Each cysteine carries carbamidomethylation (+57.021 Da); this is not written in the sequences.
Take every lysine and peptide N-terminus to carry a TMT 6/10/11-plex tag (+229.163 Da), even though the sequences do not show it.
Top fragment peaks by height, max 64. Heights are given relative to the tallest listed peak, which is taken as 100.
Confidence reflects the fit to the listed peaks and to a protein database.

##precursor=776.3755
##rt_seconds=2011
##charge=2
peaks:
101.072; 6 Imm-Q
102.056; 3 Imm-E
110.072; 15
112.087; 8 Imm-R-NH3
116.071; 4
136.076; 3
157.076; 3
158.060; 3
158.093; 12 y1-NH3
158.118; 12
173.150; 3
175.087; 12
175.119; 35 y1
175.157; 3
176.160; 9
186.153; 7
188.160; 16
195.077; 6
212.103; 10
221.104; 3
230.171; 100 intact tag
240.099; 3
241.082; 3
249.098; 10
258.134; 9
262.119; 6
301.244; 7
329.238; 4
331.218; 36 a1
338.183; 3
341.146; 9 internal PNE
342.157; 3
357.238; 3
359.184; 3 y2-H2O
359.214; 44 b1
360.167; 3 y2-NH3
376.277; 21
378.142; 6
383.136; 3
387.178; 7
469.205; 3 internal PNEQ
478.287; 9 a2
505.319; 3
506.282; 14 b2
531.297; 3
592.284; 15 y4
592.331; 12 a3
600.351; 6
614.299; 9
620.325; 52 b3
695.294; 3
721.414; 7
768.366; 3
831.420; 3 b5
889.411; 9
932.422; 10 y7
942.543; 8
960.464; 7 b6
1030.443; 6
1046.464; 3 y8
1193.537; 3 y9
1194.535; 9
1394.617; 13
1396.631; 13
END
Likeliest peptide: EFNPNEQSW[Oxidation]R
Conf.: 75%
Close rivals: anything else [25%]

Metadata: Sample from Mus musculus. Recorded for this sample: strain: C57BL/6 background; material: tibialis anterior muscle; health: mixed: healthy and Duchenne muscular dystrophy models; time: 16 weeks of age; multiplexed genotypes: wild type, mdx, mdx52 (3 mice each); fraction: IEF fraction 44. For digestion, trypsin was used. Fragment spectra were generated by HCD and measured on Q Exactive.